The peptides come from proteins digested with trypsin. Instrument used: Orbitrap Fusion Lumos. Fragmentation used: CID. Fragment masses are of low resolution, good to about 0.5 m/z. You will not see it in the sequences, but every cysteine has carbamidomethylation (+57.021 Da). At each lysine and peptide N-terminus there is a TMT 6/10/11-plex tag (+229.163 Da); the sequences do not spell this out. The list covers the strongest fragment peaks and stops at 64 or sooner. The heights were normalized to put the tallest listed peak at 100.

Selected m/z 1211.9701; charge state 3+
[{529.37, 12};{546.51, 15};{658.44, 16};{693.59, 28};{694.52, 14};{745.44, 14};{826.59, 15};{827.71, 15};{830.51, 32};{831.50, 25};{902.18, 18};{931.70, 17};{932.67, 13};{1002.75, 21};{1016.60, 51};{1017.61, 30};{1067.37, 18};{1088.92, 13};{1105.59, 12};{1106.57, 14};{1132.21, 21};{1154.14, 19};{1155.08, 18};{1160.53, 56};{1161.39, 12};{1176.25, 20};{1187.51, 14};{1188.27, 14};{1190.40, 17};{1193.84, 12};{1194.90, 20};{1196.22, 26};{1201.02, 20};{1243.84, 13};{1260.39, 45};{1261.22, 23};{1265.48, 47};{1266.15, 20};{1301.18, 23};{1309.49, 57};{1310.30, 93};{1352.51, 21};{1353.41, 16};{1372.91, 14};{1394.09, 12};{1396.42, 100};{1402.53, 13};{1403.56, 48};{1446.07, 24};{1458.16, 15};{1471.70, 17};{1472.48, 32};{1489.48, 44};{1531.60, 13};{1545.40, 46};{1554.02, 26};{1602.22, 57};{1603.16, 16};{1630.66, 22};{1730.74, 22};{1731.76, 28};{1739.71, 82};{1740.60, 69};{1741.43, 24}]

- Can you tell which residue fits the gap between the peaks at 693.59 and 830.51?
  The residue matching the gap of 136.92 is histidine (H), residue mass 137.06.

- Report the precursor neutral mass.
  M = (m/z − 1.00728) × 3 = 3632.888 Da.

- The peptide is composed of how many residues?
  Residue count: 26.

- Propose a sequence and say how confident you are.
  SLVESVSSSPNKESNEEEQVWHFLGK
Estimated confidence: near certain
Also possible: n/a

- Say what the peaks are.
  529.37 is b3, 546.51 is y3, 658.44 is b4, 693.59 is y4, 694.52 is y4 13C, 745.44 is b5, 830.51 is y5, 902.18 is b13(2+) or y19(3+), 931.70 is b7, 932.67 is b7 13C, 1002.75 is b15(2+), 1016.60 is y6, 1017.61 is y6 13C, 1067.37 is b16(2+), 1105.59 is b9, 1196.22 is b18(2+), 1243.84 is y8, 1260.39 is b19(2+), 1265.48 is y17(2+), 1309.49 is b20(2+), 1352.51 is y19(2+), 1372.91 is y9, 1471.70 is b22(2+), 1630.66 is y11

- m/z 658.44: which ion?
  Ion: b4. m/z: 658.44. Corresponds to the first 4 residues (SLVE), charge 1+.

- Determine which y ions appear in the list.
  y3, y4, y5, y6, y8, y9, y11, y17 and y19.